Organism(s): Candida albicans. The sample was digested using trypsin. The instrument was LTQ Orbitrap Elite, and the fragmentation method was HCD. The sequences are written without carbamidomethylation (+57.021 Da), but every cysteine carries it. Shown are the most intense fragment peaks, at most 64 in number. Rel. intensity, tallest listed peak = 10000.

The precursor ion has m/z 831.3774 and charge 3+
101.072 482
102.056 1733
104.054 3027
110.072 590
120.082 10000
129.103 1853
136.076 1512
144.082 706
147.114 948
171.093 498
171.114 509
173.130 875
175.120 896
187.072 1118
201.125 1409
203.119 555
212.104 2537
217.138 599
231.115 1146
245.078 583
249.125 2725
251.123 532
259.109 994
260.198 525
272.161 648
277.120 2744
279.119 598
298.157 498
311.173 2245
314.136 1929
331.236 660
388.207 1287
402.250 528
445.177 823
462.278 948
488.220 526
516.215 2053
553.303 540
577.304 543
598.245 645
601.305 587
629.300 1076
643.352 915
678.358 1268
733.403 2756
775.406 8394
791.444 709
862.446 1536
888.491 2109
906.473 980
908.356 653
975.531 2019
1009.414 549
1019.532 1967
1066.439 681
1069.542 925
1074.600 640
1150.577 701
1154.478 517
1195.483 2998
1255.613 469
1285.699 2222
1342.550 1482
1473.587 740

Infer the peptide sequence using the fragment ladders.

Converting the precursor at m/z 831.3774 (3+) to neutral mass gives 2491.110 Da.

y ions: C-terminus first, starting mass water plus a proton (19.018):
y1 147.114: +128.096 = K
y2 260.198: +113.084 = L/I
y3 331.236: +71.038 = A
y4 462.278: +131.042 = M
y5 577.304: +115.026 = D
y6 678.358: +101.054 = T
y7 775.406: +97.048 = P
y8 888.491: +113.085 = L/I
y9 1019.532: +131.041 = M
y10 1150.577: +131.045 = M
Subtracting the last y ion from MH+: 1341.54 = residues not identified by this step

b series, N-terminal end first, starting from the mass of a proton (1.007):
b ion 1009.414: +1008.407 = residues not identified by this step
b ion 1066.439: +57.025 = G
b ion 1195.483: +129.044 = E
b ion 1342.550: +147.067 = F
b ion 1473.587: +131.037 = M

Partial sequence: <gap 1008.407>GEFMMLPTDMALK. L stands for leucine or isoleucine, which have the same mass.

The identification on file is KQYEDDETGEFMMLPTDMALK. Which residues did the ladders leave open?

1008.407 Da is KQYEDDET, whose residues add up to 1008.404.
Peptide mass: 2491.096 Da (calculated).

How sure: almost certain, 99%
Fragment annotation: 101.072 imm(Q); 102.056 imm(E); 104.054 imm(M); 120.082 imm(F); 129.103 y1-H2O; 136.076 imm(Y); 147.114 y1; 187.072 internal GE; 245.078 internal ED; 249.125 internal EF-CO; 251.123 internal FM-CO; 259.109 internal EF-H2O; 260.198 y2; 277.120 internal EF; 279.119 internal FM; 314.136 internal PTD; 331.236 y3; 388.207 y7 2+; 445.177 internal PTDM; 462.278 y4; 516.215 internal PTDMA; 577.304 y5; 598.245 b10 2+; 629.300 internal PTDMAL; 678.358 y6; 775.406 y7; 888.491 y8; 1009.414 b8; 1019.532 y9; 1066.439 b9; 1150.577 y10; 1195.483 b10; 1342.550 b11; 1473.587 b12